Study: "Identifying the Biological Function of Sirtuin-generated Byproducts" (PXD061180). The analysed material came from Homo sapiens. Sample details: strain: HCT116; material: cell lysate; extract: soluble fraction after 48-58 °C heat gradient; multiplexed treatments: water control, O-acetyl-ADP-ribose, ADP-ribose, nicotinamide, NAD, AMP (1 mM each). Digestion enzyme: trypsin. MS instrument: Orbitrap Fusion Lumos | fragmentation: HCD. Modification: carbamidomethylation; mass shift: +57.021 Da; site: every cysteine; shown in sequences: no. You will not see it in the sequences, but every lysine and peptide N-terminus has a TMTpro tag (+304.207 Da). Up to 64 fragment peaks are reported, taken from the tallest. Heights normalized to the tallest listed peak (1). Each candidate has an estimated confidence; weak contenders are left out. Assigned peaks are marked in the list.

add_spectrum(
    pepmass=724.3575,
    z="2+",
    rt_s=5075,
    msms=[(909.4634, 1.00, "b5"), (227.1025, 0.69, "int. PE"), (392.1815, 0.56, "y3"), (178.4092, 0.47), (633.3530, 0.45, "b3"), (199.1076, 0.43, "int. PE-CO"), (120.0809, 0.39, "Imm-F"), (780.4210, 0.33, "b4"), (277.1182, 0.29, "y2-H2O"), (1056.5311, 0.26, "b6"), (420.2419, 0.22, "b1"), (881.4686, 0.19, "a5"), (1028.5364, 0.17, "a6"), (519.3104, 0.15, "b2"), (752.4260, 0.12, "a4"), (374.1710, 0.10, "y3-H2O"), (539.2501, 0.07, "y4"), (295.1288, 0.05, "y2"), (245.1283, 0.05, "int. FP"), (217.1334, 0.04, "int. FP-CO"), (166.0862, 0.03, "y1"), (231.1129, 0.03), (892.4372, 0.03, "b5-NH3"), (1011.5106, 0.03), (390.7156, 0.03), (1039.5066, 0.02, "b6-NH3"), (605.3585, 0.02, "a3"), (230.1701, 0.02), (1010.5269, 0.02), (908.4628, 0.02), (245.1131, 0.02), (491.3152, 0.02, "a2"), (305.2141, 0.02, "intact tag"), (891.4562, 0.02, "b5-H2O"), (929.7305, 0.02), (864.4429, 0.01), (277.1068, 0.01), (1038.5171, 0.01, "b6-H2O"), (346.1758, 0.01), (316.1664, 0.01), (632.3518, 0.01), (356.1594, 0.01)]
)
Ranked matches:
1. DVNFEFPEF: 0.99
PTMs: only the fixed ones | Elemental formula: C63[13C]7H95N11[15N]2O20 | Monoisotopic mass: 1446.6992 Da | Bonds covered: 8 of 8 | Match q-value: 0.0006 | Taxon: Homo sapiens | Neutral mass: 1446.700 Da | Peptide ends: one end was not made by the enzyme | Order not fixed by the main ion series: none